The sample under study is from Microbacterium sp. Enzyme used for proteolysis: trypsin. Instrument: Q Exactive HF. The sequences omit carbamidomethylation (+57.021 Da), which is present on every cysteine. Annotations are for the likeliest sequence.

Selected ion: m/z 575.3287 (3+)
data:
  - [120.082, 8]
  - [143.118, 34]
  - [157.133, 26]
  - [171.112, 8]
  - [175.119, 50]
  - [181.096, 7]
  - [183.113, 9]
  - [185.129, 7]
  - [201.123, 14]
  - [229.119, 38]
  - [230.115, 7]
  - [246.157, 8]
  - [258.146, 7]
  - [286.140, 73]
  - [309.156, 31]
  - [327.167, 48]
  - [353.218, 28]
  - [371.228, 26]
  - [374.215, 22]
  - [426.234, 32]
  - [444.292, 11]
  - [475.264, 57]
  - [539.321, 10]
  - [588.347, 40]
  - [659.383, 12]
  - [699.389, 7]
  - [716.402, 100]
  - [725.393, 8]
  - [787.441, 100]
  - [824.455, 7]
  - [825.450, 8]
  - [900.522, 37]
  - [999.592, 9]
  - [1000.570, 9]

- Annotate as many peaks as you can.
  y1 +R at 175.119; y2 +A at 246.157; y3 +Q at 374.215; y4 +T at 475.264; y5 +L at 588.347; y6 +A at 659.383; y7 +G at 716.402; y8 +A at 787.441; y9 +L at 900.522; y10 +V at 999.592; b2 +LD at 229.119; b3 +G at 286.140; b7 at 725.393; b8 +V at 824.455; y7-17 at 699.389; a2 at 201.123; a3 at 258.146; int(GI-28) at 143.118; int(LA-28) at 157.133; int(GI) at 171.112; int(LA) at 185.129; int(TQ) at 230.115; int(PTQ-18) at 309.156; int(PTQ) at 327.167; int(PTQV) at 426.234; int(PTQVL) at 539.321

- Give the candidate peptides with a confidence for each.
  LDGIPTQVLAGALTQAR 99%

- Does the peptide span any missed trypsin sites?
  No missed cleavages.

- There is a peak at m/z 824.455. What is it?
  Identity of m/z 824.455: b8 - the first 8 residues (LDGIPTQV), charge 1+.

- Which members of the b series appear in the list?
  b2, b3, b7 and b8.

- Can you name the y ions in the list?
  y1, y2, y3, y4, y5, y6, y7, y8, y9 and y10.